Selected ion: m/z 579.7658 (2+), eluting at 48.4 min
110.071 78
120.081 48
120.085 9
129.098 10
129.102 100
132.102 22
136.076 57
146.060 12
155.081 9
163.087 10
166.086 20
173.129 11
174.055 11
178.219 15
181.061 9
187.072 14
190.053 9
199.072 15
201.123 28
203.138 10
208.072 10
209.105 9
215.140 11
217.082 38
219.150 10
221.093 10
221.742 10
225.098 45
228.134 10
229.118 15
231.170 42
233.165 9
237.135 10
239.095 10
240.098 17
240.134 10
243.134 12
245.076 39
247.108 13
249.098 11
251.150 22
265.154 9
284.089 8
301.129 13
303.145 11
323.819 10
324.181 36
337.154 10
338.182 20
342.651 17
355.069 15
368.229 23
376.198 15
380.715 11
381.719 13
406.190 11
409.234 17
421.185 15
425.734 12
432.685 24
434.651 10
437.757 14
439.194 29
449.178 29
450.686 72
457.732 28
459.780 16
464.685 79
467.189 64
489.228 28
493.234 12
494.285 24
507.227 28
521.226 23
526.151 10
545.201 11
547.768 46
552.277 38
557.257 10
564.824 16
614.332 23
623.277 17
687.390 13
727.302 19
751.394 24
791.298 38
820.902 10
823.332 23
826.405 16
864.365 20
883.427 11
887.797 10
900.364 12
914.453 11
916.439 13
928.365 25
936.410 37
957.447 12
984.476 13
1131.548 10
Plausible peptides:
* DEYHM(ox)VHLV [99%]
Modified residues: oxidation on M5
Calculated mass: 1157.5175 Da
Error: -0.4 ppm
Backbone bonds with an ion: 6 of 8
From protein: Homocysteine-responsive endoplasmic reticulum-resident ubiquitin-like domain member 2 protein (HERPUD2, Q9BSE4)
Stretches of unproven order: D1-E2, M5-V6
Fragment assignments: 110.071 immonium H, 136.076 immonium Y, 217.082 a2, 231.170 y2, 245.076 b2, 368.229 y3, 376.198 y6²⁺, 425.734 y7-CH4SO²⁺, 457.732 y7²⁺, 464.685 b7²⁺, 521.226 b8²⁺, 545.201 b4, 547.768 prec-CH4SO²⁺, 614.332 y5, 687.390 y6-CH4SO, 727.302 b6-CH4SO, 751.394 y6, 791.298 b6, 864.365 b7-CH4SO, 900.364 a7, 914.453 y7, 928.365 b7

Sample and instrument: Material from Homo sapiens was analysed. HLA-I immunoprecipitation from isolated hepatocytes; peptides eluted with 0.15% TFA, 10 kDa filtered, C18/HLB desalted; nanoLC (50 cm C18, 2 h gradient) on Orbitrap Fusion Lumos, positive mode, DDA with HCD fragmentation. Experimental condition: extract: HLA-I bound peptides (immunoprecipitation). Digestion protocol: none (no protease). For these measurements the instrument was Orbitrap Fusion Lumos and fragmentation was done by HCD.